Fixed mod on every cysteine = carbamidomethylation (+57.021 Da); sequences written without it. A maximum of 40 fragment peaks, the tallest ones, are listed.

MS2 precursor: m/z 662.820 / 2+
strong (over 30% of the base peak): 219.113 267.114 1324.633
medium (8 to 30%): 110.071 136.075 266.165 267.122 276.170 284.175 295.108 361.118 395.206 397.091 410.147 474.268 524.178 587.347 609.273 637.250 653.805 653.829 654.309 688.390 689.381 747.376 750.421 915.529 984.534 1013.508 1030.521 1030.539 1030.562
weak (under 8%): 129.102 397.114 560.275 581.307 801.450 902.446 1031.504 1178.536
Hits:
1. YMDNIFKEHK, 99%
Calculated mass: 1323.6282 Da
Explained intensity: 40%
Bonds covered: 6 of 9
Order not fixed by the main ion series: Y1-M2, F6-E8
Identified fragments: {"284.175": "y2", "688.390": "y5", "801.450": "y6", "1030.539": "y8", "295.108": "b2", "410.147": "b3", "524.178": "b4", "1178.536": "b9", "129.102": "y1-H2O", "266.165": "y2-H2O", "395.206": "y3-H2O", "1013.508": "y8-NH3", "267.114": "a2", "653.805": "precursor-H2O++", "654.309": "precursor-NH3++", "361.118": "int. MDN", "110.071": "immonium H", "136.075": "immonium Y"}

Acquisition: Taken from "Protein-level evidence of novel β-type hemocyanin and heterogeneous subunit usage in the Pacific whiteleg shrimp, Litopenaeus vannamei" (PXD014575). The material is from Penaeus vannamei. Sample details: material: hemolymph. Digestion: trypsin. Acquisition was done on TripleTOF 5600.